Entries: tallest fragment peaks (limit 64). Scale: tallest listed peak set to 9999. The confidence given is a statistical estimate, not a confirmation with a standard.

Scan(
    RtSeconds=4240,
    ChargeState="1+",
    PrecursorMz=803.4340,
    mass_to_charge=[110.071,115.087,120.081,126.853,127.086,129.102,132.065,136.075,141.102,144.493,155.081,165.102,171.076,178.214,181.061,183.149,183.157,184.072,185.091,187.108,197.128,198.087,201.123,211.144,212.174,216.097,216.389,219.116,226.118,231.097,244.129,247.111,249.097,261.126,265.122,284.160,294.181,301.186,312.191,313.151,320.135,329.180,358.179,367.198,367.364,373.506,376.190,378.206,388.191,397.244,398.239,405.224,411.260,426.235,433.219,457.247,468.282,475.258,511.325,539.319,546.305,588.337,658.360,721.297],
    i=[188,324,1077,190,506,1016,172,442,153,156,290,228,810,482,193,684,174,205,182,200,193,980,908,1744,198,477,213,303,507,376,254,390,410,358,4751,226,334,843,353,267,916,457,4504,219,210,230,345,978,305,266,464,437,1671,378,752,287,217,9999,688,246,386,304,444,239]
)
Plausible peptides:
  ASGLPLM(+15.99)V, 0.65
  TNLPLM(+15.99)V, 0.30
  VTQPLVM(+15.99), 0.05
The fragments do not clearly separate these candidates.
Precursor neutral mass: 802.427 Da
Fragment annotation for the first candidate: y2-CH4SO = 201.123 | b3 = 216.097 | y2-H2O = 247.111 | y2 = 265.122 | a4 = 301.186 | b4 = 329.180 | internal-PLM(+15.99) = 358.179 | y3 = 378.206 | a5 = 398.239 | y4-CH4SO = 411.260 | b5 = 426.235 | y4-H2O = 457.247 | y4 = 475.258 | a6 = 511.325 | b6 = 539.319 | y5 = 588.337

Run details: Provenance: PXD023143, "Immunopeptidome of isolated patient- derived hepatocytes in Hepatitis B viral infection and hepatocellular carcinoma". Species sampled: Homo sapiens. HLA-I immunoprecipitation from isolated hepatocytes; peptides eluted with 0.15% TFA, 10 kDa filtered, C18/HLB desalted; nanoLC (50 cm C18, 2 h gradient) on Orbitrap Fusion Lumos, positive mode, DDA with HCD fragmentation. Sample details: extract: HLA-I bound peptides (immunoprecipitation). The peptides under study were measured in the absence of a protease digestion step. Precursors were fragmented using HCD; instrument: Orbitrap Fusion Lumos.